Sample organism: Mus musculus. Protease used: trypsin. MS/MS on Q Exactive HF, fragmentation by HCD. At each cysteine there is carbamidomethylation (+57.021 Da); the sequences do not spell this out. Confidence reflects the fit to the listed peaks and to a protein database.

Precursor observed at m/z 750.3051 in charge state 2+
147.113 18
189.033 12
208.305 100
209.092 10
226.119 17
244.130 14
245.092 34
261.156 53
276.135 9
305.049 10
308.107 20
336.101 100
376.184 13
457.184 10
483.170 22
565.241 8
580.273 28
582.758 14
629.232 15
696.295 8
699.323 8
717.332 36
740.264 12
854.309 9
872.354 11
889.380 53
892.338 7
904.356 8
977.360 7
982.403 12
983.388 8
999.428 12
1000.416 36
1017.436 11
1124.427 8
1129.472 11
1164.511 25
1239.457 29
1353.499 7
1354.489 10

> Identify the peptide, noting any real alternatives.
#1 (+27.99)-CFFQGDHGFDNK	good

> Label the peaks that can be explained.
336.101 b2
261.156 y2
889.380 y8
1000.416 y9-17
717.332 y6
1239.457 b10
580.273 y5
1164.511 y10
483.170 b3
308.107 a2
147.113 y1
582.758 y10^2
244.130 y2-17
376.184 y3
999.428 y9-18
189.033 b1
1017.436 y9
872.354 y8-17
457.184 int DHGF
276.135 int FQ
1124.427 b9
699.323 y6-18
977.360 b8
1353.499 b11

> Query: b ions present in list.
b1, b2, b3, b8, b9, b10 and b11.

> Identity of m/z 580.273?
For m/z 580.273, the assignment is y5: the last 5 residues (GFDNK), charge 1+.